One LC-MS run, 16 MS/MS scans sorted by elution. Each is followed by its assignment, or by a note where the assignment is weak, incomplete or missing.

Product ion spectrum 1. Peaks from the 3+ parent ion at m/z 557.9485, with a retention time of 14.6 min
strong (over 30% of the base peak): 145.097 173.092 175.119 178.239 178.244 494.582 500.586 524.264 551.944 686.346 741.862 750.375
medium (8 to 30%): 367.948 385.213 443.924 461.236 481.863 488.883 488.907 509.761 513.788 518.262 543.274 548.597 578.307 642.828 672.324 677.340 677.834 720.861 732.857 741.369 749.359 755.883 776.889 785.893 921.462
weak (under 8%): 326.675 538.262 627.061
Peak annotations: 175.119 = y1 +R | 385.213 = y5^2+ | 513.788 = y7^2+ +TR | 578.307 = y8^2+ +E | 642.828 = y9^2+ +E | 686.346 = y10^2+ +S | 750.375 = y11^2+ +Q | 500.586 = y11^3+ | 785.893 = y12^2+ +A | 524.264 = y12^3+ | 173.092 = b2 +TA | 749.359 = b12^2+ | 677.340 = y10-H2O^2+ | 677.834 = y10-NH3^2+ | 741.369 = y11-H2O^2+ | 741.862 = y11-NH3^2+ | 776.889 = y12-H2O^2+ | 145.097 = a2 | 551.944 = prec-H2O^3+
Interpretation: TAQSEETRVW(+15.99)HRR (confidence 70%)

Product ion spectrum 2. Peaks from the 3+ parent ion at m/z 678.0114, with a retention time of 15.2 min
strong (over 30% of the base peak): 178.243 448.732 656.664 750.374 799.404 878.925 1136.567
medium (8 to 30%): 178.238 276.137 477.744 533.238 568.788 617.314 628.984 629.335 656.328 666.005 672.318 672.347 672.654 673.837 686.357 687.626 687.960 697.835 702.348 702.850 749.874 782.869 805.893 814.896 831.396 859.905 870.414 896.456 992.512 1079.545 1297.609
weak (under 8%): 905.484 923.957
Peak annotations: 629.335 = y7 | 686.357 = y8 +G | 799.404 = y9 +P(+15.99) | 896.456 = y10 +P | 448.732 = y10^2+ | 1297.609 = y15 | 697.835 = y16^2+ +P | 782.869 = y18^2+ +P(+15.99)G | 831.396 = y19^2+ +P | 859.905 = y20^2+ +G | 923.957 = y21^2+ +K | 905.484 = b10 | 992.512 = b11 +S | 1079.545 = b12 +S | 1136.567 = b13 +G | 568.788 = b13^2+ | 617.314 = b14^2+ +P | 673.837 = b15^2+ +P(+15.99) | 702.348 = b16^2+ +G | 814.896 = b19^2+ +PAG | 805.893 = b19-H2O^2+ | 702.850 = b16^2+ isotope
Interpretation: GKKGPP(+15.99)GPP(+15.99)GSSGPP(+15.99)GPAGATGR (confidence 70%)

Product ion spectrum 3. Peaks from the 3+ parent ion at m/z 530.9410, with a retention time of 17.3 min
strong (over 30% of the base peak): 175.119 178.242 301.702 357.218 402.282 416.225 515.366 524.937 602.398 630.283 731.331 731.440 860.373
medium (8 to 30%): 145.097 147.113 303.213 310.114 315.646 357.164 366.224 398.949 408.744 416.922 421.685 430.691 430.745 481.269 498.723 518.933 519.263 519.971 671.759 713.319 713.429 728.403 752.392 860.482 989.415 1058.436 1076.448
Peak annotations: 175.119 = y1 +R | 303.213 = y2 +K | 402.282 = y3 +V | 515.366 = y4 +L | 602.398 = y5 +S | 301.702 = y5^2+ | 731.440 = y6 +E | 366.224 = y6^2+ | 860.482 = y7 +E | 430.745 = y7^2+ | 481.269 = y8^2+ +T | 630.283 = b5 | 315.646 = b5^2+ | 731.331 = b6 +T | 860.373 = b7 +E | 430.691 = b7^2+ | 989.415 = b8 +E | 1076.448 = b9 +S | 713.429 = y6-H2O | 357.218 = y6-H2O^2+ | 713.319 = b6-H2O | 357.164 = b6-H2O^2+ | 421.685 = b7-H2O^2+ | 1058.436 = b9-H2O | 524.937 = prec-H2O^3+
Interpretation: Q(+0.98)RNTETEESLVKR (confidence 50%) or QRN(+0.98)TETEESLVKR (confidence 50%)
The site of the modification is ambiguous.

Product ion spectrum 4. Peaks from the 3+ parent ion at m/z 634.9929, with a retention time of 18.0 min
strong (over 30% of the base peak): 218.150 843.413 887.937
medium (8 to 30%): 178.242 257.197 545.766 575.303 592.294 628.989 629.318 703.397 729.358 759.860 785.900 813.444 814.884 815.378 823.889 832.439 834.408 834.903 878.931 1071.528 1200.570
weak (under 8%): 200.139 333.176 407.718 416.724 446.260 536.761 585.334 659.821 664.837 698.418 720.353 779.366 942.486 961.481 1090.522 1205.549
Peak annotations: 218.150 = y2 +AK | 446.260 = y4 +DI | 575.303 = y5 +E | 703.397 = y6 +K | 1200.570 = b11 | 664.837 = b12^2+ +K | 729.358 = b13^2+ +E | 843.413 = b15^2+ +DI | 878.931 = b16^2+ +A | 200.139 = y2-H2O | 720.353 = b13-H2O^2+ | 834.408 = b15-H2O^2+ | 834.903 = b15-NH3^2+ | 628.989 = prec-H2O^3+ | 629.318 = prec-NH3^3+
Interpretation: (+43.01)-EGIVTATEQEVKEDIAK (confidence 30%)

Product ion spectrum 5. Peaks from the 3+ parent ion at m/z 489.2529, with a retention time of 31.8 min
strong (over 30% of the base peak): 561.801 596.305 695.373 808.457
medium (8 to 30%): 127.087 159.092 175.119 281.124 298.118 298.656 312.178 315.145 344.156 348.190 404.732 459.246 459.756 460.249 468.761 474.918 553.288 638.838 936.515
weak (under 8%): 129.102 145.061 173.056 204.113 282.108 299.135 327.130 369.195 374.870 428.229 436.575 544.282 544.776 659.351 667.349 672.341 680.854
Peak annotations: 175.119 = y1 +R | 312.178 = y2 +H | 459.246 = y3 +F | 596.305 = y4 +H | 298.656 = y4^2+ | 695.373 = y5 +V | 348.190 = y5^2+ | 808.457 = y6 +I | 404.732 = y6^2+ | 936.515 = y7 +Q | 468.761 = y7^2+ | 561.801 = y8^2+ +W | 374.870 = y8^3+ | 173.056 = b2 +DG | 344.156 = b3 +K(+43.01) | 460.249 = y7-NH3^2+ | 553.288 = y8-NH3^2+ | 638.838 = y9-NH3^2+ | 667.349 = y10-NH3^2+ | 327.130 = b3-NH3 | 145.061 = a2 | 315.145 = int WQ | 428.229 = int WQI | 159.092 = imm W
Interpretation: DGK(+43.01)WQIVHFHR (confidence 75%) or (+43.01)-DGKWQIVHFHR (confidence 15%)
The site of the modification is ambiguous.

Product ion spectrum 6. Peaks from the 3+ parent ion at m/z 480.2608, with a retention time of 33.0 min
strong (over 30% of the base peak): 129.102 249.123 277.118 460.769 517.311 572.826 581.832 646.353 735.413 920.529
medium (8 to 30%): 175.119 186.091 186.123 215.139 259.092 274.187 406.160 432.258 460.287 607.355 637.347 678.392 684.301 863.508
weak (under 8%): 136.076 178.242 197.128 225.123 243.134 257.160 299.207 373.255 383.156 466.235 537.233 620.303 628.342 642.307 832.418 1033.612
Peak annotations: 175.119 = y1 +R | 274.187 = y2 +V | 373.255 = y3 +V | 460.287 = y4 +S | 607.355 = y5 +F | 678.392 = y6 +A | 735.413 = y7 +G | 863.508 = y8 +K | 432.258 = y8^2+ | 920.529 = y9 +G | 460.769 = y9^2+ | 1033.612 = y10 +L | 517.311 = y10^2+ | 581.832 = y11^2+ +E | 646.353 = y12^2+ +E | 277.118 = b2 +FE | 406.160 = b3 +E | 832.418 = b8 | 257.160 = y2-NH3 | 572.826 = y11-H2O^2+ | 637.347 = y12-H2O^2+ | 249.123 = a2 | 186.123 = int GK | 215.139 = int EL-CO | 225.123 = int EL-H2O | 243.134 = int EL | 259.092 = int EE | 299.207 = int LGK
Interpretation: FEELGKGAFSVVR (confidence 99%)

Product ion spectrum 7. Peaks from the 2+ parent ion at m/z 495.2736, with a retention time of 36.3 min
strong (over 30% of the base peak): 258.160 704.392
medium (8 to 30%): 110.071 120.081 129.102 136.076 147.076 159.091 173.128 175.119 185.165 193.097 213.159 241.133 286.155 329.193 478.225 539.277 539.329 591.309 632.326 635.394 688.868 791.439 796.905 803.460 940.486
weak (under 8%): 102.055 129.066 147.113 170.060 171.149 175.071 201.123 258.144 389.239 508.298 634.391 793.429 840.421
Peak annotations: 175.119 = y1 +R | 478.225 = y4 +STD | 591.309 = y5 +L | 704.392 = y6 +L | 803.460 = y7 +V | 286.155 = b2 +WV | 258.160 = a2 | 173.128 = int LS-CO | 185.165 = int VL-CO | 201.123 = int LS | 213.159 = int VL | 159.091 = imm W
Interpretation: WVLLSTDR (confidence 99%)

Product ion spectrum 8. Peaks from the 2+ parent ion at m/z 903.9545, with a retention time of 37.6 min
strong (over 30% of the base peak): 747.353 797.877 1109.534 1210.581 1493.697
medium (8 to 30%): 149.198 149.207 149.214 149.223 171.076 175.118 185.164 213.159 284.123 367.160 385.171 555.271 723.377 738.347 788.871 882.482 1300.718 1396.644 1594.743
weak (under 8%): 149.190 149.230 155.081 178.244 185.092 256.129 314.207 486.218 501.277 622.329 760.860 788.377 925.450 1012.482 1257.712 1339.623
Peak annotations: 175.118 = y1 +R | 622.329 = y6 | 723.377 = y7 +T | 925.450 = y8 +W(+15.99) | 1012.482 = y9 +S | 1109.534 = y10 +P | 555.271 = y10^2+ | 1210.581 = y11 +T | 1339.623 = y12 +E | 1396.644 = y13 +G | 1493.697 = y14 +P | 747.353 = y14^2+ | 1594.743 = y15 +T | 797.877 = y15^2+ | 213.159 = b2 +LV | 314.207 = b3 +T | 738.347 = y14-H2O^2+ | 788.871 = y15-H2O^2+ | 185.164 = a2 | 155.081 = int PG | 185.092 = int PS | 256.129 = int TPG | 284.123 = int PGE | 385.171 = int TPGE
Interpretation: LVTPGETPSW(+15.99)TGSGFVR (confidence 90%)

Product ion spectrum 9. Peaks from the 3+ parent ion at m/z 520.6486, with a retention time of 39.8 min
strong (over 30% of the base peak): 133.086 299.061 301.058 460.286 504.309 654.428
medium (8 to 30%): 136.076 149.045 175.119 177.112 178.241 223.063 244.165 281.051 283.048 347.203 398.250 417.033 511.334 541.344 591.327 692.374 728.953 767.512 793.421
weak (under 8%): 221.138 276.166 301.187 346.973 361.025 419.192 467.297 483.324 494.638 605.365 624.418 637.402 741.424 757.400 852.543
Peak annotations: 175.119 = y1 +R | 276.166 = y2 +T | 347.203 = y3 +A | 460.286 = y4 +L | 591.327 = y5 +M | 692.374 = y6 +T | 793.421 = y7 +T | 541.344 = b5 | 654.428 = b6 +I | 767.512 = b7 +L | 637.402 = b6-NH3
Interpretation: K(+43.01)LKGAILTTMLATR (confidence 40%) or (+43.01)-KLKGAILTTMLATR (confidence 25%) or KLK(+43.01)GAILTTMLATR (confidence 25%)
The site of the modification is ambiguous.

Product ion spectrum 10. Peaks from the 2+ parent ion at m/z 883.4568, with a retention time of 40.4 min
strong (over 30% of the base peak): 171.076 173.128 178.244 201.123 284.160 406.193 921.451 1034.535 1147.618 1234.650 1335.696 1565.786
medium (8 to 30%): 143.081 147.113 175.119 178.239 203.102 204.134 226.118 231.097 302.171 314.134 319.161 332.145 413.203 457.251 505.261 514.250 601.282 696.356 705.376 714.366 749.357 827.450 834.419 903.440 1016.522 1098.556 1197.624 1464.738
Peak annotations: 147.113 = y1 +K | 204.134 = y2 +G | 319.161 = y3 +N(+0.98) | 406.193 = y4 +S | 505.261 = y5 +V | 705.376 = y7 +SL | 834.419 = y8 +E | 921.451 = y9 +S | 1034.535 = y10 +L | 1147.618 = y11 +L | 1234.650 = y12 +S | 1335.696 = y13 +T | 1464.738 = y14 +E | 1565.786 = y15 +T | 201.123 = b2 +TV | 302.171 = b3 +T | 903.440 = y9-H2O | 1016.522 = y10-H2O | 284.160 = b3-H2O | 413.203 = b4-H2O | 514.250 = b5-H2O | 601.282 = b6-H2O | 714.366 = b7-H2O | 827.450 = b8-H2O | 173.128 = a2 | 203.102 = int TE-CO | 231.097 = int TE | 314.134 = int TET-H2O | 332.145 = int TET
Interpretation: TVTETSLLSESLVSN(+0.98)GK (confidence 99%)

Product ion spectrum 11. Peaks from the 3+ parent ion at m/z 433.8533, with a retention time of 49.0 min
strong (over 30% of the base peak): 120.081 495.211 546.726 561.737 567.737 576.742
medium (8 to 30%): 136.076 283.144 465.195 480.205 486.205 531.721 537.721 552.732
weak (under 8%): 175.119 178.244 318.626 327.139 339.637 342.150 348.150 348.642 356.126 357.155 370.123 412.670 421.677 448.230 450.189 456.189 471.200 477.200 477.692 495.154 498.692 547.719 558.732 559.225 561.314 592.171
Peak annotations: 175.119 = y1 +R | 448.230 = y3 +WS | 561.314 = y4 +L | 421.677 = y6^2+ +E(+37.95)N | 495.211 = y7^2+ +F | 576.742 = y8^2+ +Y | 412.670 = y6-H2O^2+ | 486.205 = y7-H2O^2+ | 567.737 = y8-H2O^2+ | 283.144 = a2 | 592.171 = int YFE(+37.95)N | 120.081 = imm F | 136.076 = imm Y
Interpretation: FYFENLWSR with a calcium ion in place of two protons (+37.947 Da); the site is not settled (confidence 90%)

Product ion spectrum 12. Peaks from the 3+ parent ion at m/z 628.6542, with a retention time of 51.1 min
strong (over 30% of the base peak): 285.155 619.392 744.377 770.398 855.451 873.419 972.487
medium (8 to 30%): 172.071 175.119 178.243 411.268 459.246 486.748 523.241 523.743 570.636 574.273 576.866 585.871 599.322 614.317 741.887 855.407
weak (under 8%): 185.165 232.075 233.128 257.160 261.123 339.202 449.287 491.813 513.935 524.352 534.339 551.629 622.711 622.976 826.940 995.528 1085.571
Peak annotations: 175.119 = y1 +R | 599.322 = y9^2+ | 741.887 = y12^2+ +GLD | 770.398 = y13^2+ +G | 513.935 = y13^3+ | 826.940 = y14^2+ +I | 551.629 = y14^3+ | 855.451 = y15^2+ +G | 570.636 = y15^3+ | 232.075 = b2 +(+43.01)-MG | 622.976 = prec-NH3^3+ | 285.155 = int GIGG
Interpretation: (+43.01)-MGIGGLDKEFSDIFRR (confidence 40%)

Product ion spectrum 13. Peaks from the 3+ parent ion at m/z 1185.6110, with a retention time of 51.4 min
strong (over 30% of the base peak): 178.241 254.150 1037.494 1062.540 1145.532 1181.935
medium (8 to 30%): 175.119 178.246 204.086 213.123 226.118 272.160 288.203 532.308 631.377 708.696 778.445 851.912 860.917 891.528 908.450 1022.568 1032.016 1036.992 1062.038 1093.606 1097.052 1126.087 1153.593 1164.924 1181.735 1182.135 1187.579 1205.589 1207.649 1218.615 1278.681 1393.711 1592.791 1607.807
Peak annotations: 532.308 = y6 | 631.377 = y7 +V | 778.445 = y8 +F | 891.528 = y9 +L | 1022.568 = y10 +M | 1093.606 = y11 +A | 1207.649 = y12 +N | 1278.681 = y13 +A | 1393.711 = y14 +D | 1607.807 = y16 +DV | 1218.615 = y24^2+ | 272.160 = b3 +ASI | 1205.589 = b12 | 860.917 = b17^2+ | 254.150 = b3-H2O | 1187.579 = b12-H2O | 851.912 = b17-H2O^2+ | 908.450 = b18-H2O^2+
Interpretation: ASIVPSTHHSTSPPGYTILDVDANAMLFVGGLTGK with an M+1 precursor (confidence 90%)

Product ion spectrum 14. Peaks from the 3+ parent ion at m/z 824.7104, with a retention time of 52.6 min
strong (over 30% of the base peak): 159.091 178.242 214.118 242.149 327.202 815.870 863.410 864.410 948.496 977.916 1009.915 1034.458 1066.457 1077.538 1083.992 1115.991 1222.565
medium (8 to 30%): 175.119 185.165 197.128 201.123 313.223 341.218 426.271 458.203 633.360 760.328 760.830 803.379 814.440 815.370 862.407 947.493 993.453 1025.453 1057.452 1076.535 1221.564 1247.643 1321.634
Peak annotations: -
Interpretation: none found

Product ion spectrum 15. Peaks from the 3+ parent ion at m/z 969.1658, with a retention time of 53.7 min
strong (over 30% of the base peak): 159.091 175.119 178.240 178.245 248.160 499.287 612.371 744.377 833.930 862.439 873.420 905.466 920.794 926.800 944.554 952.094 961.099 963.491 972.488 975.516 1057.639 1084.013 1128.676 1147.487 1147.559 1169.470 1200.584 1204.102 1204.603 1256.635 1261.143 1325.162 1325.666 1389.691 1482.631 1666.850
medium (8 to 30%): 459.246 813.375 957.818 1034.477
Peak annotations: 248.160 = y2 +TK | 1147.487 = y10 | 1482.631 = y13 +E(+21.98)AI | 1147.559 = y20^2+ | 1204.102 = y21^2+ +I | 1325.162 = y23^2+ +EI | 499.287 = b4 | 612.371 = b5 +I | 963.491 = prec-NH3^3+ | 1204.603 = y21^2+ isotope | 1325.666 = y23^2+ isotope
Interpretation: KQEIIKVTEQLIEAISNGDFESYTK + a sodium ion in place of a proton (+21.982 Da) (site open) (confidence 40%)

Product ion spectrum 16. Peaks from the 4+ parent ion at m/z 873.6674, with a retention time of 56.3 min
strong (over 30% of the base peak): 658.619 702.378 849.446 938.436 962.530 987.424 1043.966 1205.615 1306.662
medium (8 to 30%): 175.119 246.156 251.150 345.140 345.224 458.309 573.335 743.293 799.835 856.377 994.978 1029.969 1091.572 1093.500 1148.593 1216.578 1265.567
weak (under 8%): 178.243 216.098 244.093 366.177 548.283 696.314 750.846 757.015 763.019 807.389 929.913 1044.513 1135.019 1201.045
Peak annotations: 175.119 = y1 +R | 246.156 = y2 +A | 345.224 = y3 +V | 458.309 = y4 +I | 573.335 = y5 +D | 702.378 = y6 +E | 849.446 = y7 +F | 962.530 = y8 +L | 1091.572 = y9 +E | 1148.593 = y10 +G | 1205.615 = y11 +G | 1306.662 = y12 +T | 251.150 = b2 +LH | 366.177 = b3 +D | 743.293 = b12^2+ | 799.835 = b13^2+ +L | 856.377 = b14^2+ +I | 929.913 = b15^2+ +F | 987.424 = b16^2+ +D | 658.619 = b16^3+ | 1043.966 = b17^2+ +L | 696.314 = b17^3+ | 1093.500 = b18^2+ +V | 763.019 = b19^3+ +T | 1201.045 = b21^2+ +GG | 1265.567 = b22^2+ +E | 548.283 = b5-H3PO4 | 750.846 = b13-H3PO4^2+ | 807.389 = b14-H3PO4^2+ | 938.436 = b16-H3PO4^2+ | 994.978 = b17-H3PO4^2+ | 1044.513 = b18-H3PO4^2+ | 1135.019 = b19-H2O^2+ | 1216.578 = b22-H3PO4^2+ | 216.098 = int TGG | 244.093 = int GGE | 345.140 = int TGGE
Interpretation: LHDS(+79.97)ISEEGHHYLIFDLVTGGELFEDIVAR (confidence 55%) or LHDSIS(+79.97)EEGHHYLIFDLVTGGELFEDIVAR (confidence 30%)
The site of the modification is ambiguous.

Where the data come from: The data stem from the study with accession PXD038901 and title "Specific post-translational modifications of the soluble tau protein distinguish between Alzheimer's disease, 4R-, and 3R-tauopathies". The sample derives from Homo sapiens. Conditions of this sample: material: post mortem brain cortex. Digestion protease: trypsin. MS/MS on Orbitrap Fusion Lumos, fragmentation by HCD.